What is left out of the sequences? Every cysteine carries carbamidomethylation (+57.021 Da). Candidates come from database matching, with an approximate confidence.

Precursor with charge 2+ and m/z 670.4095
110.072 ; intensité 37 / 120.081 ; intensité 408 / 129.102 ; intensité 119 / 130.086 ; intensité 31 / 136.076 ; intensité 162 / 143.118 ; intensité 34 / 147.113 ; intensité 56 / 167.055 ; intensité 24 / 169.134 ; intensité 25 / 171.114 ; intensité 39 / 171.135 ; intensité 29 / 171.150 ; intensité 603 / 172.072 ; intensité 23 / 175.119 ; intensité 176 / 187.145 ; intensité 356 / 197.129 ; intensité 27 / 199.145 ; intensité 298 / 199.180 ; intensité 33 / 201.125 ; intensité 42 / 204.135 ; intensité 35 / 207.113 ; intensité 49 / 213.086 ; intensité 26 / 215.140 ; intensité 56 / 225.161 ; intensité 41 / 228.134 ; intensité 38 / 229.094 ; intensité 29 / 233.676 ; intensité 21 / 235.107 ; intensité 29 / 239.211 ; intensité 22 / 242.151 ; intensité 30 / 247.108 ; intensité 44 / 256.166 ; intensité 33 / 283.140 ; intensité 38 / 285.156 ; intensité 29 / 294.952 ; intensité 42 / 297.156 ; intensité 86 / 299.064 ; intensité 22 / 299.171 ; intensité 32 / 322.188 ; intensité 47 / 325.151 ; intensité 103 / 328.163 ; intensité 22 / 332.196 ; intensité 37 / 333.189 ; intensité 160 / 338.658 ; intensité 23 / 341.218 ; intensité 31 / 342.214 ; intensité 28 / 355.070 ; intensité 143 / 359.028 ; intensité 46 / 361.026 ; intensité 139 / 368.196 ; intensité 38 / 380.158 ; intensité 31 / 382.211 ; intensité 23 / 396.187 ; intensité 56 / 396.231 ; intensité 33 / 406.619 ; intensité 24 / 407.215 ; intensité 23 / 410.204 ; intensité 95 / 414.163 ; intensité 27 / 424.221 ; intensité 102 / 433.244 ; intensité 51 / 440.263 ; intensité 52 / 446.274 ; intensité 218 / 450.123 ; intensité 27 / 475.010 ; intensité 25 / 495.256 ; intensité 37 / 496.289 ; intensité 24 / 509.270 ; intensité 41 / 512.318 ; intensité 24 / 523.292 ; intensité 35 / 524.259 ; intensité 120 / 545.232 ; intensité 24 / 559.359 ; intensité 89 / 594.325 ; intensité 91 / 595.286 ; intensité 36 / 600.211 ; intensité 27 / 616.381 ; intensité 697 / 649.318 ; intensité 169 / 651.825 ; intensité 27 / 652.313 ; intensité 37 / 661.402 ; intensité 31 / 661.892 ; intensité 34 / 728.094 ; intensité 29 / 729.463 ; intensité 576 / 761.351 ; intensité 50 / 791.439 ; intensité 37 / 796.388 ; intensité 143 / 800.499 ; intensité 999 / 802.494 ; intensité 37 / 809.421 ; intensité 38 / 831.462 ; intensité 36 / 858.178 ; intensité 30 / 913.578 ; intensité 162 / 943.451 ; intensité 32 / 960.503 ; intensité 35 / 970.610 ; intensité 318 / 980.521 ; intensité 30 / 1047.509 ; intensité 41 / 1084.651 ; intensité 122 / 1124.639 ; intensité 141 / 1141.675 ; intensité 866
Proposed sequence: VVGNGLALGILSAR
Certainty: firm, 99%
Mods: none; Chemical formula: C59H106N18O17; Calculated monoisotopic mass: 1338.7983 Da; Precursor mass error: +4.6 ppm; Intensity explained: 59%; Organism: Homo sapiens; Neutral mass: 1338.804 Da
Labelled peaks: y8 = 800.499 | y12 = 1141.675 | y6 = 616.381 | a2 = 171.150 | y7 = 729.463 | y10 = 970.610 | b2 = 199.145 | y4 = 446.274 | y1 = 175.119 | y9 = 913.578 | y3 = 333.189 | y12-NH3 = 1124.639 | y11 = 1084.651 | b5-NH3 = 410.204 | b7-NH3 = 594.325 | y5 = 559.359 | internal LS = 201.125 | internal GL = 171.114 | b6-NH3 = 523.292 | internal GL-CO = 143.118 | p-NH3^2 = 661.892 | b3 = 256.166 | p-H2O^2 = 661.402 | internal GLA = 242.151 | internal GNG = 229.094 | internal NGL = 285.156 | internal GN = 172.072 | internal VGNG = 328.163

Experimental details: The origin of the sample is Homo sapiens. MS/MS fragmentation: HCD.